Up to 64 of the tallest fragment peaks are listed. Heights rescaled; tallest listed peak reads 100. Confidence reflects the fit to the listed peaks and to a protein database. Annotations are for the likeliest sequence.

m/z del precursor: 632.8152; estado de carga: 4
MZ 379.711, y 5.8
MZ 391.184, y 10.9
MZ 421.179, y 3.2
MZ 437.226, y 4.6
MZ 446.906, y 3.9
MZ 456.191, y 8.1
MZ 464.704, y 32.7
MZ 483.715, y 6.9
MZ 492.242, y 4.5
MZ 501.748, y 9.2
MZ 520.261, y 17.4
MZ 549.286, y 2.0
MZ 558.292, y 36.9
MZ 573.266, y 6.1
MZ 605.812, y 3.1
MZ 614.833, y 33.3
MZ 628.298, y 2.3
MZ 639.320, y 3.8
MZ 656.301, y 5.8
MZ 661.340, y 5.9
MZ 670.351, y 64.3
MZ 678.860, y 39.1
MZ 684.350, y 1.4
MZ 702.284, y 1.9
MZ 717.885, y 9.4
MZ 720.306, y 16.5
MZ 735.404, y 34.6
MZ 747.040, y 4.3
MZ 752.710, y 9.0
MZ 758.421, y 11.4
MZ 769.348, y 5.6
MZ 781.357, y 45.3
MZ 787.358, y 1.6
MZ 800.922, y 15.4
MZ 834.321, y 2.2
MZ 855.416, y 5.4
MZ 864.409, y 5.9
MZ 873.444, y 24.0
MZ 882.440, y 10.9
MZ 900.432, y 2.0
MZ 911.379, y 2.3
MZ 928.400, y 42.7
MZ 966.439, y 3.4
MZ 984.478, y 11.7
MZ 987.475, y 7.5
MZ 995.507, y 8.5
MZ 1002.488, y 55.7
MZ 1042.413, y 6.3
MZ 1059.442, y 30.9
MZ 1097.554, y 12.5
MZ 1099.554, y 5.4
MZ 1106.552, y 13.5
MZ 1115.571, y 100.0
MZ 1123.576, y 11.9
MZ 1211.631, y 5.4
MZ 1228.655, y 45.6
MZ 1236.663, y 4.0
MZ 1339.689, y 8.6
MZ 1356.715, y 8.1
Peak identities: y7 (758.421), y7++ (379.711), y8 +D (873.444), y8++ (437.226), y9 +E (1002.488), y9++ (501.748), y10 +L (1115.571), y10++ (558.292), y11 +I (1228.655), y11++ (614.833), y12 +Q (1356.715), y12++ (678.860), y13++ +L (735.404), y14++ +M (800.922), b4 (421.179), b7 +VFN (781.357), b7++ (391.184), b8 +M(ox) (928.400), b8++ (464.704), b9 +M (1059.442), b19++ (1099.554), y9-H2O (984.478), y10-H2O (1097.554), y10-H2O++ (549.286), y11-NH3 (1211.631), y12-NH3 (1339.689), y12-NH3++ (670.351), b8-NH3 (911.379), b8-NH3++ (456.191), b9-NH3 (1042.413), PDVFN internal (573.266), PDVFNM(ox) internal (720.306)
Match: AHPDVFNM(ox)MLQILEDGRLTD(-h2o)SK
Confidence: low
Could also be: AHPDVFNM(ox)MLQILEDGRLT(-h2o)DSK, very low; AHPDVFNM(ox)MLQILEDGRLTDS(-h2o)K, very low
The doubt is over which residue is modified.
Measured neutral mass: 2527.232 Da

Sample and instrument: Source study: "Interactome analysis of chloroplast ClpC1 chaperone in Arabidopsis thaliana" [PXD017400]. The material is from Arabidopsis thaliana. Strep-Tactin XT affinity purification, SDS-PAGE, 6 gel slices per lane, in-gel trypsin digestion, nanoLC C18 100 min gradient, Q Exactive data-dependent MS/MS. Recorded for this sample: material: rosette leaf, StrepTactin affinity eluate. Digest: trypsin. The spectra were recorded on Q Exactive.